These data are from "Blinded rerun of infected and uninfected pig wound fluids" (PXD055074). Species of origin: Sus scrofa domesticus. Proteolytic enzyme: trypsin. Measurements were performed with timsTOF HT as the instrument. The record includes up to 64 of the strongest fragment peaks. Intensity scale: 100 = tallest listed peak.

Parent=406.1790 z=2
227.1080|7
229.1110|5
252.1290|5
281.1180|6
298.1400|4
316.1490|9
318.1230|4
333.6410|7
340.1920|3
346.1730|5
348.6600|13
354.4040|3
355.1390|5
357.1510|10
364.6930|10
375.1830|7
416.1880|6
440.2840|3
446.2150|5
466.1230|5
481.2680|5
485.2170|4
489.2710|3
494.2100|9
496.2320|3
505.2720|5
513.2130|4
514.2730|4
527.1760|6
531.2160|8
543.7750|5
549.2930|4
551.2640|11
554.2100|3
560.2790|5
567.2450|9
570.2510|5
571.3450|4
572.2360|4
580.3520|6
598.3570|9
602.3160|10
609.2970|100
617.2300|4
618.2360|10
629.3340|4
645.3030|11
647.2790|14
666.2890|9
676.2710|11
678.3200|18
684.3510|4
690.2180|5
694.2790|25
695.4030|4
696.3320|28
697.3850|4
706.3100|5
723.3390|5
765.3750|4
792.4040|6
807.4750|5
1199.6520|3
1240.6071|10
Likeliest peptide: DSGRDYV
Estimated confidence: 99%
Monoisotopic mass: 810.3508 Da | Measured neutral mass: 810.343 Da | Residues the ladder does not order: G3-R4
Identified fragments:
b4	416.1880
b5	531.2160
y5	609.2970
a6	666.2890
b6-H2O	676.2710
y6-H2O	678.3200
b6	694.2790
y6	696.3320